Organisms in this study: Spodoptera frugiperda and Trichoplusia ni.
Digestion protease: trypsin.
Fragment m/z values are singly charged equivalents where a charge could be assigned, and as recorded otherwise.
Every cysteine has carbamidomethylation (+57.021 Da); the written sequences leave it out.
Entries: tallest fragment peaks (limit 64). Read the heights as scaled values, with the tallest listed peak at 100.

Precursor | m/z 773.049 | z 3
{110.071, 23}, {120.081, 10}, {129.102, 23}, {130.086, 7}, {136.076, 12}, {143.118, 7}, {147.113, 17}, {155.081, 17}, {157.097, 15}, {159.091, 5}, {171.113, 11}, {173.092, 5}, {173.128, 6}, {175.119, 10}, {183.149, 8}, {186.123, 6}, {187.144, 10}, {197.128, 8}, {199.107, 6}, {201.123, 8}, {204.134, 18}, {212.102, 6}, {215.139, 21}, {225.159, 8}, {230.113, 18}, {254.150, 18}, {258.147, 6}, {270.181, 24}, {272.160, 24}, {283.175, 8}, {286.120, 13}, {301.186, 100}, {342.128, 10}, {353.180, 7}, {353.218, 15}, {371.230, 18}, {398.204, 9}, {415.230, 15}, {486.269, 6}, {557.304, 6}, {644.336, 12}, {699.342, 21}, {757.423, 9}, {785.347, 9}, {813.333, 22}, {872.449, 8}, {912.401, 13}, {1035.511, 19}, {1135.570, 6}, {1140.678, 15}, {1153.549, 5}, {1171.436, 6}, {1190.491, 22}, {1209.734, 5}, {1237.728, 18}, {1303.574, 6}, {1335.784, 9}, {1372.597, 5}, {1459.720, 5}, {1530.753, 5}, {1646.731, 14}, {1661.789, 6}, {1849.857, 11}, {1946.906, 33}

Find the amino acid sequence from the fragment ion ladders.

The precursor, m/z 773.049 with charge state 3+, has neutral mass 2316.125 Da.

y series read C-terminus first; origin at water plus a proton (19.018):
y1 147.113: +128.095 = K
y2 204.134: +57.021 = G
y3 301.186: +97.052 = P
y4 415.230: +114.044 = N
y5 486.269: +71.039 = A
y6 557.304: +71.035 = A
y7 644.336: +87.032 = S
y8 757.423: +113.087 = L/I
y9 872.449: +115.026 = D
y10 1035.511: +163.062 = Y
y? 1459.720: +424.209 = residues left unassigned
y? 1530.753: +71.033 = A
y? 1661.789: +131.036 = M
y? 1849.857: +188.068 = perhaps G + M, or S + T (order unknown)
y? 1946.906: +97.049 = P
Remainder from the last y ion to MH+: 370.23 = residues left unassigned

b ions: N-terminus first, starting mass one proton (1.007):
b? 157.097: +156.090 = perhaps R, or G + V (order unknown)
b? 270.181: +113.084 = L/I
b? 371.230: +101.049 = T

Reading, N- to C-terminus: [gap 156.090]LTP[gap 188.068]MA[gap 424.209]YDLSAANPGK (unresolved stretches are given as masses). L stands for leucine or isoleucine, which have the same mass.

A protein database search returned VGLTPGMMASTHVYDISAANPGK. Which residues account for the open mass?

156.090 = VG (calculated 156.090)
188.068 = GM (calculated 188.062)
424.209 = STHV (calculated 424.207)
Calculated mass 2316.124 Da; observed 2316.125 Da.

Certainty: 0.99
What each peak is: 147.113 is y1+ | 204.134 is y2+ | 301.186 is y3+ | 415.230 is y4+ | 486.269 is y5+ | 557.304 is y6+ | 644.336 is y7+ | 757.423 is y8+ | 872.449 is y9+ | 1035.511 is y10+ | 1459.720 is y14+ | 1530.753 is y15+ | 1661.789 is y16+ | 1849.857 is y18+ | 1946.906 is y19+ | 157.097 is b2+ | 270.181 is b3+ | 371.230 is b4+ | 130.086 is y1-NH3+ | 186.123 is y2-H2O+ | 283.175 is y3-H2O+ | 398.204 is y4-NH3+ | 353.218 is b4-H2O+ | 129.102 is a2+ | 143.118 is internal GL-CO | 155.081 is internal PG | 171.113 is internal GL | 173.128 is internal IS-CO | 187.144 is internal LT-CO | 197.128 is internal LT-H2O | 199.107 is internal TP | 201.123 is internal IS | 212.102 is internal NP | 215.139 is internal LT | 230.113 is internal SAA | 254.150 is internal GLT-H2O | 272.160 is internal GLT | 286.120 is internal PGM | 110.071 is imm. H | 136.076 is imm. Y